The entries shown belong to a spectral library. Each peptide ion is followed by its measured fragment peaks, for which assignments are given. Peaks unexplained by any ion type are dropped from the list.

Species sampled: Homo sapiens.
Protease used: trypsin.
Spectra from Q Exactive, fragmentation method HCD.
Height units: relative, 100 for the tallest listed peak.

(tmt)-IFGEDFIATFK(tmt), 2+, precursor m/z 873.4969
[120.081,11%] = immonium F | [230.171,100%] = whole tag |
[315.260,23%] = a1 | [343.255,26%] = b1 |
[376.276,42%] = y1 | [449.168,5%] = int. FGED |
[490.323,9%] = b2 | [523.346,12%] = y2 |
[547.350,4%] = b3 | [624.393,16%] = y3 |
[676.387,6%] = b4 | [695.431,15%] = y4 |
[791.415,31%] = b5 | [910.492,5%] = a6 |
[938.484,13%] = b6 | [955.580,8%] = y6 |
[1051.571,8%] = b7 | [1122.605,8%] = b8 |
[1403.741,6%] = y10
Assignment confidence: very strong, 99%

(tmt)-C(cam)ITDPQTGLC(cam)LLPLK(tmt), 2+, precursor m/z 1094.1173
[226.119,6%] = int. PQ | [230.171,34%] = whole tag |
[274.122,3%] = int. LC(cam) | [327.167,4%] = int. PQT |
[331.144,3%] = int. GLC(cam) | [362.206,11%] = a1 |
[376.277,35%] = y1 | [390.201,34%] = b1 |
[475.291,10%] = a2 | [489.363,5%] = y2 |
[503.286,14%] = b2 | [586.414,84%] = y3 |
[604.334,11%] = b3 | [657.305,3%] = int. PQTGLC(cam) |
[699.497,14%] = y4 | [701.352,4%] = b4-H2O |
[719.361,100%] = b4 | [816.414,3%] = b5 |
[944.470,8%] = b6 | [972.612,3%] = y6 |
[1045.523,3%] = b7 | [1102.542,7%] = b8 |
[1142.718,3%] = y8 | [1215.631,3%] = b9 |
[1243.772,3%] = y9 | [1375.659,4%] = b10 |
[1468.879,10%] = y11 | [1488.742,4%] = b11
Assignment confidence: very strong, 99%

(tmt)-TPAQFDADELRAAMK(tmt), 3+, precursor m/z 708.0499
[120.081,15%] = immonium F | [230.170,100%] = whole tag |
[297.156,13%] = int. PAQ | [303.223,37%] = a1 |
[331.218,58%] = b1 | [376.276,29%] = y1 |
[459.791,41%] = y6++ | [499.307,13%] = b3 |
[507.317,16%] = y2 | [524.313,45%] = y7++ |
[578.353,18%] = y3 | [617.345,51%] = y9++ |
[627.366,22%] = b4 | [649.391,28%] = y4 |
[674.858,7%] = y10++ | [788.466,12%] = y5-NH3 |
[812.420,7%] = y12++ | [847.941,9%] = y13++ |
[889.461,22%] = b6 | [896.467,67%] = y14++ |
[1075.527,19%] = b8 | [1204.569,10%] = b9
Assignment confidence: very strong, 99%